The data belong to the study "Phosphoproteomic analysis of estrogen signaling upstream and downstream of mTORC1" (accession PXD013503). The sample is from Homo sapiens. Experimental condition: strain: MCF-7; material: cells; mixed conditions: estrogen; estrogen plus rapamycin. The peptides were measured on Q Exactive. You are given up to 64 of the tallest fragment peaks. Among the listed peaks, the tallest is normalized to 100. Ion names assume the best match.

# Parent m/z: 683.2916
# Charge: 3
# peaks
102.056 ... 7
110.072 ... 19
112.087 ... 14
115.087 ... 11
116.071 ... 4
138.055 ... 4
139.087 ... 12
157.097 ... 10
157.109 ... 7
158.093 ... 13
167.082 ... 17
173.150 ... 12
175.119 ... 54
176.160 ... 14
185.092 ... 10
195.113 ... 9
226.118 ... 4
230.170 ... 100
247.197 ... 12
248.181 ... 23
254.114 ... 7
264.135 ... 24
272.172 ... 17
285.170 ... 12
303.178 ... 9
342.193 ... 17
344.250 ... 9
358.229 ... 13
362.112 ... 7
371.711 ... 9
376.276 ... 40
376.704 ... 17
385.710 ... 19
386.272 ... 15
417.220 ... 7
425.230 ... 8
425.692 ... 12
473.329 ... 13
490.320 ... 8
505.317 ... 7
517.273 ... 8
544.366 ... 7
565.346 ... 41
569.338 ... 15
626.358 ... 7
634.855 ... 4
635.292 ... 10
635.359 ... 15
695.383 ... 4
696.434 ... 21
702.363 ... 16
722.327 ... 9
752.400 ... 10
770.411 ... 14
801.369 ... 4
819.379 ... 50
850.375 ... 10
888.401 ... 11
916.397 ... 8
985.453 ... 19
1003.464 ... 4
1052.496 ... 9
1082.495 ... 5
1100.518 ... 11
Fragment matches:
  230.170 intact tag
  175.119 y_1
  819.379 y_7
  385.710 b_5-98^2
  985.453 y_9-98
  342.193 b_4-98^2
  386.272 b_1
  569.338 b_3-98
  770.411 b_5-98
  112.087 R-17 immonium
  158.093 y_1-17
  285.170 b_3-98^2
  425.692 b_5-18^2
  888.401 y_8-98
  635.292 y_5
  850.375 b_5-18
  303.178 y_2
  722.327 y_6
  362.112 PPS(ph) internal
  157.109 y_1-18
  417.220 y_3
  801.369 y_7-18
Match: (tmt)-RNS(ph)NSPPS(ph)PSSMNQR
Est. probability: 0.90
Alternatives: (tmt)-RNSNS(ph)PPS(ph)PSSMNQR [0.05]
The doubt is over which residue is modified.
Modified residues: a TMT 6/10/11-plex tag on the N-terminus, phosphorylation on S3 and phosphorylation on S8
Chemical formula: C72[13C]4H129N26[15N]O33P2S
Share of listed intensity explained: 46%
Bonds covered: 7 of 14
Taxon: Homo sapiens
Order taken from the database: N2-S8, S11-M12